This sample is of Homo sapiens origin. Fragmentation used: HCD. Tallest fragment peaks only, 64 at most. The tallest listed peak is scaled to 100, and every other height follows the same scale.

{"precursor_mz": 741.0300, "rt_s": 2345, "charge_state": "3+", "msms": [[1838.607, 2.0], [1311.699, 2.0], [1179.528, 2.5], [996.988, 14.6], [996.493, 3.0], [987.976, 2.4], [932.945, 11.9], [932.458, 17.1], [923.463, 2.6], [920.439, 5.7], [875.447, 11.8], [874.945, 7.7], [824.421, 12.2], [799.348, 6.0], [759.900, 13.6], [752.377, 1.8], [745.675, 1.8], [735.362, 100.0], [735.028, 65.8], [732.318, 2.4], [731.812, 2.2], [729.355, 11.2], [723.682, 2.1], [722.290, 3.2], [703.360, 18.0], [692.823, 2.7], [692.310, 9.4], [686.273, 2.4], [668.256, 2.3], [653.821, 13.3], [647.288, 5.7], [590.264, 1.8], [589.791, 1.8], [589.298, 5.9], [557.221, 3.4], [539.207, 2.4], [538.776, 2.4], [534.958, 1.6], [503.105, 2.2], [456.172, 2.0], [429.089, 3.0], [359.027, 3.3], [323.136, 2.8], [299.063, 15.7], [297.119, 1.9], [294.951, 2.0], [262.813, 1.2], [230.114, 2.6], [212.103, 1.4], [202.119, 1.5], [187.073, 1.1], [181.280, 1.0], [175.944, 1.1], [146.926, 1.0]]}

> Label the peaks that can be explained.
920.439 -> y9, 538.776 -> y10++, 589.298 -> y11++, 653.821 -> y12++, 703.360 -> y13++, 759.900 -> y14++, 824.421 -> y15++, 874.945 -> y16++, 932.458 -> y17++, 996.493 -> y18++, 230.114 -> b2, 735.362 -> b13++, 923.463 -> y17-H2O++, 987.976 -> y18-NH3++, 212.103 -> b2-H2O, 456.172 -> b4-NH3, 557.221 -> b5-NH3, 686.273 -> b6-NH3, 799.348 -> b7-NH3, 202.119 -> a2, 735.028 -> prec-H2O+++, 875.447 -> y16++ 13C

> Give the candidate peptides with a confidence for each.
{"QTQDTELVETRPAGDGTFQK": 0.99}

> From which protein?
HLA class I histocompatibility antigen, A alpha chain (HLA-A, P04439), residues 248 to 267; the same sequence is also encoded elsewhere (other genes: 3).

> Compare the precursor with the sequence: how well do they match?
Calc. m/z 741.0292, error +1.0 ppm.